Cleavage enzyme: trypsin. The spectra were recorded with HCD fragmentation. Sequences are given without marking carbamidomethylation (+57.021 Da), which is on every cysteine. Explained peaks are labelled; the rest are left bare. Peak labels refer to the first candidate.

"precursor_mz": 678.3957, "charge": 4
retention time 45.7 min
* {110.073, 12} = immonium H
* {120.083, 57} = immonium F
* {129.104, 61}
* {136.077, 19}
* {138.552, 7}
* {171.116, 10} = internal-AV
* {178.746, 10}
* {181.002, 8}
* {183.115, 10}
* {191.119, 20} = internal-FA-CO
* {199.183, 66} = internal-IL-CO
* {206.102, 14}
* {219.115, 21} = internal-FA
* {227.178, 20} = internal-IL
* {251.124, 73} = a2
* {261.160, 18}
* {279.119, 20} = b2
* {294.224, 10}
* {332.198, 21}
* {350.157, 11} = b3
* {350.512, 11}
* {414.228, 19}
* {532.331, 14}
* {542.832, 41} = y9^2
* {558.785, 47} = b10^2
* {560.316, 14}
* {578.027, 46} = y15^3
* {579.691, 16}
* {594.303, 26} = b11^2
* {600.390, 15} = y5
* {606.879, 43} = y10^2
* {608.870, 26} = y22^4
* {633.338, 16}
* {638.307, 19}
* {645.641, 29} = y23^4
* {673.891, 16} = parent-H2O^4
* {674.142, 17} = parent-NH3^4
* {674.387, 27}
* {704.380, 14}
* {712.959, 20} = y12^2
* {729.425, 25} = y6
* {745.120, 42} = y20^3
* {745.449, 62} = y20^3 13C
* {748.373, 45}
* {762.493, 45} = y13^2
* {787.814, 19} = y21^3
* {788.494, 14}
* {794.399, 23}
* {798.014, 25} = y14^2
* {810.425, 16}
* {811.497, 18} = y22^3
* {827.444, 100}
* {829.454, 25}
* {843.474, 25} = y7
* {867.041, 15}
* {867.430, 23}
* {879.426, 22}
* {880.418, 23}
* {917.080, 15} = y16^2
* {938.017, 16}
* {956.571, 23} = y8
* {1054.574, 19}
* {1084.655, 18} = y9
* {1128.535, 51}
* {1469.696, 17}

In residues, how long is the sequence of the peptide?
It has 24 residues.

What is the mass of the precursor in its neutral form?
2709.554 Da, from (m/z − 1.00728) × 4.

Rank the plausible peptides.
#1 MFAKGTEITHAVVIKKLNEILQAR	99%